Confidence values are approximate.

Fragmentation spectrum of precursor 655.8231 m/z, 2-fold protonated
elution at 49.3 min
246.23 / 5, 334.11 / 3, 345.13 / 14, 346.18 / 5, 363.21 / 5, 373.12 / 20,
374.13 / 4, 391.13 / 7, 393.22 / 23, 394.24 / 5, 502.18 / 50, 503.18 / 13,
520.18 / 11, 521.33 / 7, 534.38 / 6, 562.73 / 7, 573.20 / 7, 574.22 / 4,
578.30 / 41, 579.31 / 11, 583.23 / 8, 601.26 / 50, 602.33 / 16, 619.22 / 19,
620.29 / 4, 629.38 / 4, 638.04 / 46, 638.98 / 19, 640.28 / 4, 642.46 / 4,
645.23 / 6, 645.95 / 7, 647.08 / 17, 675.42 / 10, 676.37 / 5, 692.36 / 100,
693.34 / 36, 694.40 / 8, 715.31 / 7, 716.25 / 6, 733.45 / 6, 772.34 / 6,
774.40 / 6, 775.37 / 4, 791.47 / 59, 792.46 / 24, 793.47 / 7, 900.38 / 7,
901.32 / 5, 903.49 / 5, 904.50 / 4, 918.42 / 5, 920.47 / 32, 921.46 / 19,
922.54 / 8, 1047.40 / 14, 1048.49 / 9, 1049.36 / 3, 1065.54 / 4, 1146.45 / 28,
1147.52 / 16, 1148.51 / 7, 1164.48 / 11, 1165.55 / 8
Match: EGGFEVNGQFVK (0.99)
PTMs: none; Molecular formula: C59H87N15O19; Precursor error: +1.1 ppm; Matched intensity: 78%; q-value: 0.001; Residues whose order the peaks leave open: E1-G2
Marked peaks: [(246.23, "y2"), (363.21, "a4"), (373.12, "b4-H2O"), (391.13, "b4"), (393.22, "y3"), (394.24, "y3 M+1"), (502.18, "b5-H2O"), (503.18, "b5-H2O M+1"), (520.18, "b5"), (521.33, "y4"), (534.38, "y9²⁺"), (562.73, "y10²⁺"), (578.30, "y5"), (579.31, "y5 M+1"), (601.26, "b6-H2O"), (602.33, "b6-H2O M+1"), (619.22, "b6"), (620.29, "b6 M+1"), (647.08, "precursor-H2O²⁺"), (675.42, "y6-NH3"), (676.37, "y6-NH3 M+1"), (692.36, "y6"), (693.34, "y6 M+1"), (715.31, "b7-H2O"), (772.34, "b8-H2O"), (774.40, "y7-NH3"), (775.37, "y7-NH3 M+1"), (791.47, "y7"), (792.46, "y7 M+1"), (900.38, "b9-H2O"), (903.49, "y8-NH3"), (918.42, "b9"), (920.47, "y8"), (921.46, "y8 M+1"), (1047.40, "b10-H2O"), (1048.49, "b10-H2O M+1"), (1065.54, "b10"), (1146.45, "b11-H2O"), (1164.48, "b11"), (1165.55, "b11 M+1")]

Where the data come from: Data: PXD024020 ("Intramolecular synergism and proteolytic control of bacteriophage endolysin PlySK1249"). Species listed for the study: Streptococcus agalactiae FSL S3-026 and Streptococcus dysgalactiae subsp. equisimilis SK1249. Digestion enzyme: trypsin. Fragment m/z values are accurate only to about 0.5.